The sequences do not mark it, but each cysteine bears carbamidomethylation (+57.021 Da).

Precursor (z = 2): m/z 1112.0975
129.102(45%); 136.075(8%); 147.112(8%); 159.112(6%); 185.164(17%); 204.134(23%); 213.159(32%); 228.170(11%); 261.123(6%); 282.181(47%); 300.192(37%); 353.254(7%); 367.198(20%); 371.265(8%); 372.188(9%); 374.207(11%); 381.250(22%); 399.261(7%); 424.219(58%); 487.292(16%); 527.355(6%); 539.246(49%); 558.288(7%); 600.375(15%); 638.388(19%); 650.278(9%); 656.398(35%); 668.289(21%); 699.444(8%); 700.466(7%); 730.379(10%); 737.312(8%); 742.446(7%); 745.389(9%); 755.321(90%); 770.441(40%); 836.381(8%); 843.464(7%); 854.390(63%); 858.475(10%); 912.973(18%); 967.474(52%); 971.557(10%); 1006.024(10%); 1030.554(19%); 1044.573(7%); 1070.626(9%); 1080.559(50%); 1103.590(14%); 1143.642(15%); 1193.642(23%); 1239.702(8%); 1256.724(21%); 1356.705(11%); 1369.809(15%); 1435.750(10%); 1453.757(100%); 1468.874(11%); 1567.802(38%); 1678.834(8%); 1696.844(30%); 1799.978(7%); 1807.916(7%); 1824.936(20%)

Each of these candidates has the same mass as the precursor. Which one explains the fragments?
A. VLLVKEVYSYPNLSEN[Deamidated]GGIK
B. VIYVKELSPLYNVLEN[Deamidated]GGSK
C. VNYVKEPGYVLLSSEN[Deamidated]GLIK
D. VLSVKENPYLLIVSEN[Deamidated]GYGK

D, that is, VLSVKENPYLLIVSEN[Deamidated]GYGK. Series b and y, matched ions: 3 for A, 3 for B, 2 for C and 30 for D.

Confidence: 0.99
Peak assignments: 1453.757 y13; 755.321 y7; 854.390 y8; 424.219 y4; 967.474 y9; 1080.559 y10; 539.246 y5; 282.181 b3-H2O; 129.102 y1-H2O; 770.441 b7; 1567.802 y14; 300.192 b3; 656.398 b6; 213.159 b2; 1696.844 y15; 204.134 y2; 1193.642 y11; 381.250 b4-H2O; 668.289 y6; 1256.724 b11; 367.198 y3; 1824.936 y16; 1030.554 b9; 638.388 b6-H2O; 912.973 y16 2+; 185.164 a2; 487.292 PYLL internal; 1143.642 b10; 600.375 PYLLI internal; 1369.809 b12; 1103.590 p-NH3 2+; 1468.874 b13; 228.170 VK internal; 1356.705 y12; 374.207 PYL internal; 1006.024 y18 2+; 1435.750 y13-H2O; 372.188 KEN internal; 650.278 y6-H2O; 737.312 y7-H2O; 836.381 y8-H2O; 136.075 Y immonium; 147.112 y1; 1239.702 b11-NH3; 371.265 a4; 1678.834 y15-H2O; 699.444 PYLLIV internal; 1799.978 b16; 1807.916 y16-NH3; 742.446 a7; 399.261 b4; 527.355 b5; 261.123 PY internal